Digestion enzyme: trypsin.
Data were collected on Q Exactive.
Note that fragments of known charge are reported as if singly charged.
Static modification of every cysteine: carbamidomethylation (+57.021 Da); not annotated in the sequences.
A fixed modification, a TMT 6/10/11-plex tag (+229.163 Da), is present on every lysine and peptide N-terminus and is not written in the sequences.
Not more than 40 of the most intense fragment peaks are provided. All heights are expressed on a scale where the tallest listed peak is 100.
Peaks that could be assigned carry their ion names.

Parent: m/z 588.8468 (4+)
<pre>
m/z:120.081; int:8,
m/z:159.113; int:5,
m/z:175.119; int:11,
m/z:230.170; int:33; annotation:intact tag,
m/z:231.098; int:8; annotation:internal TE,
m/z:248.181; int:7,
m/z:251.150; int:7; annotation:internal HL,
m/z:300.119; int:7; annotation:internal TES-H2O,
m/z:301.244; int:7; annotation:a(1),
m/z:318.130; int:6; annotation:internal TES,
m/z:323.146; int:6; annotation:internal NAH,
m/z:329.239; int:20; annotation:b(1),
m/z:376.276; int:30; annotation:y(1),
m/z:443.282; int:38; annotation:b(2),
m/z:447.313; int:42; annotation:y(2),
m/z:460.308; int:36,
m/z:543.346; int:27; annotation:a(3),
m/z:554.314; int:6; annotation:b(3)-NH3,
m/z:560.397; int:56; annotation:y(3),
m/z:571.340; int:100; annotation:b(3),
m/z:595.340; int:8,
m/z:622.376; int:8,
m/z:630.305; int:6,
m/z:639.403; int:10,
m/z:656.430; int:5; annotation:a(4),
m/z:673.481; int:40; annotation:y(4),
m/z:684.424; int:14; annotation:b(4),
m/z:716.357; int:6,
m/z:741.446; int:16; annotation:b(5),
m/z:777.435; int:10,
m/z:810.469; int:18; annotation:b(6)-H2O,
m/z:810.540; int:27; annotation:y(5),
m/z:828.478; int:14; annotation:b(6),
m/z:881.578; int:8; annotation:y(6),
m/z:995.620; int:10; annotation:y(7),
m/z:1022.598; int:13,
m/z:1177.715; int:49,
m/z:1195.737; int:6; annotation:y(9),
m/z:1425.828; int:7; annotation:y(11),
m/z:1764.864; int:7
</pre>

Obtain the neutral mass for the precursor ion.
2351.358 Da, which is the difference m/z − 1.00728 multiplied by 4.

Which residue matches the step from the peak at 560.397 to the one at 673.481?
Between the peaks lies a gap of 113.084, matching leucine or isoleucine (L/I), for which the residue mass is 113.084.

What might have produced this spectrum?
VNQIGSVTESINAHLLAK (confident)